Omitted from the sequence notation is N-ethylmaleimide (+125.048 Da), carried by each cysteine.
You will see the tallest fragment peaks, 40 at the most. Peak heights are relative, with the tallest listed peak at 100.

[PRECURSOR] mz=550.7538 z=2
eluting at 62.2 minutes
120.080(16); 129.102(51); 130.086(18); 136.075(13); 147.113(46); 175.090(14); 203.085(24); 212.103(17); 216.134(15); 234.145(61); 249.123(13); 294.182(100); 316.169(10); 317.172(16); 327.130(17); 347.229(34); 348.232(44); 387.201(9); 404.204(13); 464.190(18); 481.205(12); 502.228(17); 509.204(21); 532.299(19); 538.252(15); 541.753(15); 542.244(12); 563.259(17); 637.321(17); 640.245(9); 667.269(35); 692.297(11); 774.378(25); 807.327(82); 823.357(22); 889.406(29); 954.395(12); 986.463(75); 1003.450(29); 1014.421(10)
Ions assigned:
mz,ion
147.11,y1 +K
294.18,y2 +F
538.25,y4 +ED
637.32,y5 +V
774.38,y6 +H
889.41,y7 +D
1003.45,y8 +N
502.23,y8²⁺
212.10,b2 +PN
327.13,b3 +D
464.19,b4 +H
563.26,b5 +V
692.30,b6 +E
807.33,b7 +D
954.40,b8 +F
129.10,y1-H2O
130.09,y1-NH3
541.75,p-H2O²⁺
542.24,p-NH3²⁺
481.21,internal DHVE
120.08,Imm-F
Shortlist:
* PNDHVEDFK - very strong, 99%
Monoisotopic mass: 1099.4934 Da
Error: -0.4 ppm
Intensity explained: 55%
Cleavages seen: 8 of 8
Residues whose order the peaks leave open: none

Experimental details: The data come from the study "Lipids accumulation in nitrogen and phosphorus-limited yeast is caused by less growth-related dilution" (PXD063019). The study covers Yarrowia lipolytica and Rhodotorula toruloides. Recorded for this sample: strain: IFO0880; material: cells; method: label-free data-dependent acquisition, Orbitrap Fusion Lumos. Proteins were proteolysed with trypsin. Note that fragmentation was by HCD.